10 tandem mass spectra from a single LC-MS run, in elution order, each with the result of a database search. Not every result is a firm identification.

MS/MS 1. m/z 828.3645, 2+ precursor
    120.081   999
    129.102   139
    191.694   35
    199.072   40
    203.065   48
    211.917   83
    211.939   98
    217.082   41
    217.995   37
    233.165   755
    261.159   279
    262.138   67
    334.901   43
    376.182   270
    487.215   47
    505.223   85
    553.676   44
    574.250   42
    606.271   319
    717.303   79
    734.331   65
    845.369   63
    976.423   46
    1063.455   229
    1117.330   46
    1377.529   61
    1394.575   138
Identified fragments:
262.138: y2
505.223: y4
606.271: y5
734.331: y6
976.423: y8
1063.455: y9
1394.575: y12
261.159: b2
376.182: b3
129.102: y1-H2O
487.215: y4-H2O
717.303: y6-NH3
845.369: y7-NH3
1377.529: y12-NH3
574.250: b5-H2O
233.165: a2
199.072: internal SE-H2O
203.065: internal DS
217.082: internal SE
120.081: imm. F
Putative IDs:
#1 FLDSESNQQTENDK isolated at M+1	very high
Intensity explained: 91%
Observed mass: 1654.714 Da (M+1 peak)
Order taken from the database: F1-L2, S4-E5, N7-Q8, E11-N12, D13-K14

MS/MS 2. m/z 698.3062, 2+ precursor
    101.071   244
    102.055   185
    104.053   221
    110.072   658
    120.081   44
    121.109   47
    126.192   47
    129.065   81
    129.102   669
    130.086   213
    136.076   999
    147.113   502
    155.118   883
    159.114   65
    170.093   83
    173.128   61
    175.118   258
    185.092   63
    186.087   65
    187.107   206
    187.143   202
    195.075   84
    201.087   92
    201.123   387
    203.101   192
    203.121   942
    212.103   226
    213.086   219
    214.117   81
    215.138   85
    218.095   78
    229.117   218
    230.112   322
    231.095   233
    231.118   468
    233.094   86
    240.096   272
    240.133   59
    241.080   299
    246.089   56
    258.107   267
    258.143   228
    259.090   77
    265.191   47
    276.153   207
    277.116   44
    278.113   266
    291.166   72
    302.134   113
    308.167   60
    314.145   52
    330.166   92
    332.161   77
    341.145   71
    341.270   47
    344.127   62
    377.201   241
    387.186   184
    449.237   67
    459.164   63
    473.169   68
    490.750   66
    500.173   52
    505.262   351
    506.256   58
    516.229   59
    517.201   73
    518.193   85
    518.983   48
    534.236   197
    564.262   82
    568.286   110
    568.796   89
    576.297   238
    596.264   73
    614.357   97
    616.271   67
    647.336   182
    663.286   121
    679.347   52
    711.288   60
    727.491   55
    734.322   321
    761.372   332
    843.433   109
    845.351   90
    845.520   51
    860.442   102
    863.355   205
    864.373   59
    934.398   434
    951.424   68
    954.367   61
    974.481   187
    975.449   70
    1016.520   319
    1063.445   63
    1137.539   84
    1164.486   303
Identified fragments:
147.113: y1
276.153: y2
534.236: y4
663.286: y5
734.322: y6
863.355: y7
934.398: y8
1063.445: y9
1164.486: y10
231.118: b2
332.161: b3
129.102: y1-H2O
130.086: y1-NH3
258.143: y2-H2O
387.186: y3-H2O
516.229: y4-H2O
845.351: y7-H2O
203.121: a2
302.134: internal TEA
102.055: imm. E
104.053: imm. M
Putative IDs:
#1 VMTEAEAEEEEK isolated at M+1	very high
Intensity explained: 33%
Observed mass: 1394.598 Da (M+1 peak)
Order taken from the database: V1-M2

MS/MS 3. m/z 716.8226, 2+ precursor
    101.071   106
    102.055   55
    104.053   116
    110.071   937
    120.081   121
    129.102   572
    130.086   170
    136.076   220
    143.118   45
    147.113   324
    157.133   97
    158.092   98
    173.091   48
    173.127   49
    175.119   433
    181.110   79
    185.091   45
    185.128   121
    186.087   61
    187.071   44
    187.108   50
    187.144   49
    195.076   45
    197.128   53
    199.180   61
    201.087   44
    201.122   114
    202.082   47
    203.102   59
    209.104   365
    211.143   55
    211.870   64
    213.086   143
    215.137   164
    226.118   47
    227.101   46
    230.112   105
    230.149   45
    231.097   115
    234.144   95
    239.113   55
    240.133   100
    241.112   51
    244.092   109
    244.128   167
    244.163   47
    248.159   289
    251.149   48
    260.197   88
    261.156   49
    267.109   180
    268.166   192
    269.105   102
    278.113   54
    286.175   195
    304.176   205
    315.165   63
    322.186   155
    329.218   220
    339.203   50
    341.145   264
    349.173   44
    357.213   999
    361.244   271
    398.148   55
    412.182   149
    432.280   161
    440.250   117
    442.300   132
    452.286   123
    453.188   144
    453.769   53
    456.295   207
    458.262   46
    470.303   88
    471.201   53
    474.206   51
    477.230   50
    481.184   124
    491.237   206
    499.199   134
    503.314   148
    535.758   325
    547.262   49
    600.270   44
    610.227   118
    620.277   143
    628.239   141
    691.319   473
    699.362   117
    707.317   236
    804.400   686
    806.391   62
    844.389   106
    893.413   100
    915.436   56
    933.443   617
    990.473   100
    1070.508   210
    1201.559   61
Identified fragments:
175.119: y1
491.237: y4
620.277: y5
691.319: y6
804.400: y7
933.443: y8
1070.508: y9
535.758: y9++
1201.559: y10
231.097: b2
499.199: b4
628.239: b5
471.201: b8++
158.092: y1-NH3
474.206: y4-NH3
915.436: y8-H2O
213.086: b2-H2O
481.184: b4-H2O
610.227: b5-H2O
102.055: a1
203.102: a2
707.317: p-H2O++
398.148: internal MHE
104.053: imm. M
110.071: imm. H
Putative IDs:
#1 ETMHEIAEC[Carbamidomethyl]GVR isolated at M+1	very high
Intensity explained: 37%
Observed mass: 1431.631 Da (M+1 peak)
Order taken from the database: E1-T2, C9-V11

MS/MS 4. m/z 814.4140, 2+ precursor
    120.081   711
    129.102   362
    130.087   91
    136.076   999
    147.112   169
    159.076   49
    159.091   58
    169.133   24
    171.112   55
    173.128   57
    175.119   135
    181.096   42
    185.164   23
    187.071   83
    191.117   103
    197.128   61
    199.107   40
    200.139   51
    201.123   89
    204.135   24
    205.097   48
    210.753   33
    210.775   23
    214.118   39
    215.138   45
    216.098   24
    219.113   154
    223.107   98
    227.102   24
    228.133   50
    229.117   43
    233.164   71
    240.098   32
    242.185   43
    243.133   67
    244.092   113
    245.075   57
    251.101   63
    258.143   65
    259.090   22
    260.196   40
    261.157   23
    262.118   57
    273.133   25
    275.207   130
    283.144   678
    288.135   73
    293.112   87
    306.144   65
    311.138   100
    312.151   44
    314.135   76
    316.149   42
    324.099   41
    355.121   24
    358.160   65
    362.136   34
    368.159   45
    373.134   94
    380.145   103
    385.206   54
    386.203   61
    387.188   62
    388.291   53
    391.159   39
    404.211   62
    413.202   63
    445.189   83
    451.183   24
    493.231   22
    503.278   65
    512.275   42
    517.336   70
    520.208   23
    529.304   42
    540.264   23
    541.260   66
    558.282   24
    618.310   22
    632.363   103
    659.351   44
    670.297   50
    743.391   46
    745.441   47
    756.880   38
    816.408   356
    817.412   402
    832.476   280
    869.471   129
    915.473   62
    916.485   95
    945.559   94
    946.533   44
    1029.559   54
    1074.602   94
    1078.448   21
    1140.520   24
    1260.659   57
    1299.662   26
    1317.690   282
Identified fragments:
147.112: y1
404.211: y3
503.278: y4
618.310: y5
816.408: y7
915.473: y8
219.113: b2
306.144: b3
129.102: y1-H2O
130.087: y1-NH3
258.143: y2-H2O
386.203: y3-H2O
387.188: y3-NH3
288.135: b3-H2O
191.117: a2
314.135: internal PTD
316.149: internal TDV
362.136: internal SYE-H2O
380.145: internal SYE
413.202: internal VPTD
451.183: internal ASYE
493.231: internal SYEL
541.260: internal PTDVQ
120.081: imm. F
136.076: imm. Y
817.412: y7 isotope
916.485: y8 isotope
Putative IDs:
#1 FASYELVPTDVQEK isolated at M+2	very high
Intensity explained: 47%
Observed mass: 1626.813 Da (M+2 peak)
Order taken from the database: F1-A2, Y4-L6, P8-T9, Q12-E13

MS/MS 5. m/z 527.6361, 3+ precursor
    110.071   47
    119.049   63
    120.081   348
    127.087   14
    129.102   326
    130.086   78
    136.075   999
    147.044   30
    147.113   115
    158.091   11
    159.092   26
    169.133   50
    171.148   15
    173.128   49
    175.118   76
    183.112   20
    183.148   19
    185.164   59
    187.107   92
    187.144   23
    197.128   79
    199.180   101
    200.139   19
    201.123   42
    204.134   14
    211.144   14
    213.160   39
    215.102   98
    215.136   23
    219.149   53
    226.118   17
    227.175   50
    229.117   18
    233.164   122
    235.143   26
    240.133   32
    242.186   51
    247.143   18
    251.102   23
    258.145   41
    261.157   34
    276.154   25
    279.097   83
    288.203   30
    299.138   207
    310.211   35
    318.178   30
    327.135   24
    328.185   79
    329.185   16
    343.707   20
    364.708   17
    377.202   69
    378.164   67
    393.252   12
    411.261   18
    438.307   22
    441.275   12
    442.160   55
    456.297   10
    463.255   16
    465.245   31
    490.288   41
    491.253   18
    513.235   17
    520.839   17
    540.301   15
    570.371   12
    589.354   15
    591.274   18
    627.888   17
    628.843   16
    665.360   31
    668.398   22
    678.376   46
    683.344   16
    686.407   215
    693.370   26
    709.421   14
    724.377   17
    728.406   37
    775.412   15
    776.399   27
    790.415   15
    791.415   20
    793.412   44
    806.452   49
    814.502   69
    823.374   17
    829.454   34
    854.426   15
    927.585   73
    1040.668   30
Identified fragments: none made
Putative IDs: no reliable match
Observed mass: 1579.886 Da

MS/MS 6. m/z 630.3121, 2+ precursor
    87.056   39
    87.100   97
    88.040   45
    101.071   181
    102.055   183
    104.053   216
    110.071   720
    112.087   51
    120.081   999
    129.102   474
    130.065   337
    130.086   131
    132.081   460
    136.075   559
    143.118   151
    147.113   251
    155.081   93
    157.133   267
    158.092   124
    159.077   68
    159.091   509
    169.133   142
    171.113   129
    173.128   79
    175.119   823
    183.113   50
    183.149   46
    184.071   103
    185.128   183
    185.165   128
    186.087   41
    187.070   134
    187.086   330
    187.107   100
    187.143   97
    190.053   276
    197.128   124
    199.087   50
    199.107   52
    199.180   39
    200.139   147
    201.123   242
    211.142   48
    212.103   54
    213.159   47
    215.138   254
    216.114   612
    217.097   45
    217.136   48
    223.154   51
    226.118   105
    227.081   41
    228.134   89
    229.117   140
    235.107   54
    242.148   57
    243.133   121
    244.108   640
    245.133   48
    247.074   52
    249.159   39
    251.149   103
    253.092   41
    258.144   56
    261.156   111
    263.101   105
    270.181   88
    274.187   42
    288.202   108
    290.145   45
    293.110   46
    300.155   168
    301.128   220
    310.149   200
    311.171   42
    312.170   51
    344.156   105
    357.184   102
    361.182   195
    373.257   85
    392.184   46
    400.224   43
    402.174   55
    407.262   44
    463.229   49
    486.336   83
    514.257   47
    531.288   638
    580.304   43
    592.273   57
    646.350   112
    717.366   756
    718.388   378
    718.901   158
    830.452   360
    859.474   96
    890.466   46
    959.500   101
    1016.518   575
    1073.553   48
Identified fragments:
175.119: y1
290.145: y2
361.182: y3
531.288: y5
717.366: y6
830.452: y7
959.500: y8
1016.518: y9
244.108: b2
301.128: b3
158.092: y1-NH3
344.156: y3-NH3
514.257: y5-NH3
216.114: a2
242.148: internal GIA
300.155: internal GEL
88.040: imm. D
102.055: imm. E
112.087: imm. R-NH3
159.091: imm. W
Putative IDs:
#1 GWGELWGIADR	very high
Intensity explained: 36%
Observed mass: 1258.610 Da
Order taken from the database: G1-W2, G7-I8

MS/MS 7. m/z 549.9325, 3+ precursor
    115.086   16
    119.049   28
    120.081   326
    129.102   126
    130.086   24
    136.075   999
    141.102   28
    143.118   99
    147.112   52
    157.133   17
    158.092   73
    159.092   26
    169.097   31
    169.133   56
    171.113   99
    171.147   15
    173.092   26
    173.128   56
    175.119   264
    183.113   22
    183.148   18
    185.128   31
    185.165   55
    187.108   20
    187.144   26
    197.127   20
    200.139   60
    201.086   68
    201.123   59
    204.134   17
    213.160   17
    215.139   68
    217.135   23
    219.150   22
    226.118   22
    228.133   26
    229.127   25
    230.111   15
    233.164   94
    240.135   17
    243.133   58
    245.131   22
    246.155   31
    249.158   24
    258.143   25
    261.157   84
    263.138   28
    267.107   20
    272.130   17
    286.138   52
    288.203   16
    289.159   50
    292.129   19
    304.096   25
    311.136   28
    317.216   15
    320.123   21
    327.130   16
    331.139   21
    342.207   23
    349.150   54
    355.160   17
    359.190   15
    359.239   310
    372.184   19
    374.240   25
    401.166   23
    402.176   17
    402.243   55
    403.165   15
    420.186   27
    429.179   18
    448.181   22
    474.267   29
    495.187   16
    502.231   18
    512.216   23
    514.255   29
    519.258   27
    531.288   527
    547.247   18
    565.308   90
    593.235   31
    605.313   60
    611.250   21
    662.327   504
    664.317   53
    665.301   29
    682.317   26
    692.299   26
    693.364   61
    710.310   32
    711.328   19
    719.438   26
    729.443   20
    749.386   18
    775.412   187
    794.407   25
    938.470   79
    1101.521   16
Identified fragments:
175.119: y1
246.155: y2
359.239: y3
474.267: y4
531.288: y5
662.327: y6
775.412: y7
938.470: y8
1101.521: y9
171.113: b2
228.133: b3
547.247: b6
710.310: b7
158.092: y1-NH3
229.127: y2-NH3
342.207: y3-NH3
514.255: y5-NH3
692.299: b7-H2O
143.118: a2
200.139: a3
519.258: a6
682.317: a7
157.133: internal IA-CO
185.128: internal IA
217.135: internal LM-CO
245.131: internal LM
286.138: internal GDI
304.096: internal MGD
311.136: internal FY
320.123: internal N[Deamidated]GF
120.081: imm. F
136.075: imm. Y
Putative IDs:
#1 VAGN[Deamidated]GFYYLMGDIAR	high
Intensity explained: 64%
Observed mass: 1646.776 Da
Order taken from the database: V1-A2, N4-F6

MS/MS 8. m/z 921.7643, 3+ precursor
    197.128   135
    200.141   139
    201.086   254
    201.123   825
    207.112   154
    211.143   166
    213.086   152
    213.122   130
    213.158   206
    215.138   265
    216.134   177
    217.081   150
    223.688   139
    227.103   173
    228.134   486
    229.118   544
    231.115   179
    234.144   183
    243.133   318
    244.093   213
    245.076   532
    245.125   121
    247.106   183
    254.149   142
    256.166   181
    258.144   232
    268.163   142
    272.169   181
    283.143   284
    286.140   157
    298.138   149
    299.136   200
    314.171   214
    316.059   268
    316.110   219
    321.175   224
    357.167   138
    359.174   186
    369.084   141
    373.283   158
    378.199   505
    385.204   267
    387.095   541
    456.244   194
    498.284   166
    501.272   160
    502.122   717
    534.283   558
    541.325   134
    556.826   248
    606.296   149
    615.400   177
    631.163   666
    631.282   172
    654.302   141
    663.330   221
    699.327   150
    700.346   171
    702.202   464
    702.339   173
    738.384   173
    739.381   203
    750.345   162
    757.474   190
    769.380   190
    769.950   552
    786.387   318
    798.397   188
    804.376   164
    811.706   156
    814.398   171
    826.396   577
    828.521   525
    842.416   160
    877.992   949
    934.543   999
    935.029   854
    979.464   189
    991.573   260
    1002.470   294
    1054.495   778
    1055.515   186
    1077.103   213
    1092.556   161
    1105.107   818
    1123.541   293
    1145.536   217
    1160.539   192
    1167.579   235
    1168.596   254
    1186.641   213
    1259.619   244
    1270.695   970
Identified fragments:
234.144: y2
321.175: y3
378.199: y4
534.283: y6
663.330: y7
826.396: y8
1054.495: y10
1167.579: y11
201.123: b2
216.134: y2-H2O
Putative IDs:
#1 LSFDDFNTYYTDILDIYEGVGSSK isolated at M+1	high
Intensity explained: 16%
Observed mass: 2762.271 Da (M+1 peak)
Order taken from the database: L1-S2, F3-I13, D15-I16, G19-V20, S23-K24

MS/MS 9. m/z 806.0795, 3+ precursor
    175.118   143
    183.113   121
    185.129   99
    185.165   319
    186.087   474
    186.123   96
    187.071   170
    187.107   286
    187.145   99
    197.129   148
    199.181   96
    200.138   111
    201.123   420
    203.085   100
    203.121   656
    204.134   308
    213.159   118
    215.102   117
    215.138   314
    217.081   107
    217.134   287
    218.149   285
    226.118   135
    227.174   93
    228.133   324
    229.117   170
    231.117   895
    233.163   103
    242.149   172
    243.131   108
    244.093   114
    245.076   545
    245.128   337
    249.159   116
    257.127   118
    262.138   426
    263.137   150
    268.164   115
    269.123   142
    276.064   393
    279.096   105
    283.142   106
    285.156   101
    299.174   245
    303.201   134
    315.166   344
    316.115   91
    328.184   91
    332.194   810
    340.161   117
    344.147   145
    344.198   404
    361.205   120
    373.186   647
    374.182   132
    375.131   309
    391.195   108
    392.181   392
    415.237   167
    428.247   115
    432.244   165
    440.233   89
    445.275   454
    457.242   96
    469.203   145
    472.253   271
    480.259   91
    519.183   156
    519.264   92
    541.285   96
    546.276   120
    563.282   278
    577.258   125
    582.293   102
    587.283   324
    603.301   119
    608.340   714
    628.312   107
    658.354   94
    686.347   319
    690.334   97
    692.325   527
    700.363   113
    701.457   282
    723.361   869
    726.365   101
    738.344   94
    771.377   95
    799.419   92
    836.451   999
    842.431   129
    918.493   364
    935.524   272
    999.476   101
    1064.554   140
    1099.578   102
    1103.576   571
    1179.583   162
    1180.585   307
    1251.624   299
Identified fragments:
262.138: y2
361.205: y3
432.244: y4
563.282: y5
692.325: y6
918.493: y8
1103.576: y10
215.102: b2
587.283: b5
686.347: b6
799.419: b7
187.107: a2
658.354: a6
Putative IDs:
#1 VDPFQVLDQNGVGQLIEMAVDK isolated at M+1	high
Intensity explained: 16%
Observed mass: 2415.217 Da (M+1 peak)
Order taken from the database: V1-D2, P3-Q5, D8-V12, G13-Q14, D21-K22

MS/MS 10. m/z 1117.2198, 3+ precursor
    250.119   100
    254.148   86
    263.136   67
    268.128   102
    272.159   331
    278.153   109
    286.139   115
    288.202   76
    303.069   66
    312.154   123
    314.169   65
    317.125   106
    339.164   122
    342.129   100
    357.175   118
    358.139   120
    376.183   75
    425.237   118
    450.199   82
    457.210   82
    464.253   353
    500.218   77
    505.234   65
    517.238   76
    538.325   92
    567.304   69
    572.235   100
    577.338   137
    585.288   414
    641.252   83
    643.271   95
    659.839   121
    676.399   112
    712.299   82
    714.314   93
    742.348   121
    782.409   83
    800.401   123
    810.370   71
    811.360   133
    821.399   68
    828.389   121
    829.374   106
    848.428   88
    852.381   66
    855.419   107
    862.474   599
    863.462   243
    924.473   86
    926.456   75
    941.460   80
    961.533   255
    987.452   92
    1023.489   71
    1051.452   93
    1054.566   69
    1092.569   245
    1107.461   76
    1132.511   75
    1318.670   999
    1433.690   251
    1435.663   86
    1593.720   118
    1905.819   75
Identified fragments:
278.153: y2
464.253: y4
577.338: y5
676.399: y6
862.474: y8
961.533: y9
1092.569: y10
1318.670: y12
659.839: y12++
1433.690: y13
272.159: b3
517.238: b5
828.389: b8
941.460: b9
1054.566: b10
800.401: y15-H2O++
254.148: b3-H2O
500.218: b5-NH3
712.299: b7-NH3
810.370: b8-H2O
811.360: b8-NH3
268.128: internal PTS-H2O
286.139: internal PTS
312.154: internal PDV
317.125: internal AMN
342.129: internal DEP
357.175: internal PTSA
358.139: internal PEM
376.183: internal LFD
425.237: internal PDVI
457.210: internal PEMV
538.325: internal PDVIL
585.288: internal PTSALD
643.271: internal PEMVGE
Putative IDs:
#1 SLAMNPDVILFDEPTSALDPEMVGEVLSVMK isolated at M+2	high
Intensity explained: 69%
Observed mass: 3348.638 Da (M+2 peak)
Order taken from the database: S1-A3, M4-N5, P6-V8, F11-L18, P20-E21, G24-E25, S28-V29, M30-K31

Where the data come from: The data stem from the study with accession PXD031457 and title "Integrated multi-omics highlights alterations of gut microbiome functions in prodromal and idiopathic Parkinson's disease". Conditions of this sample: organism: human gut metagenome; material: feces. Digested with trypsin. Data were collected on Q Exactive HF.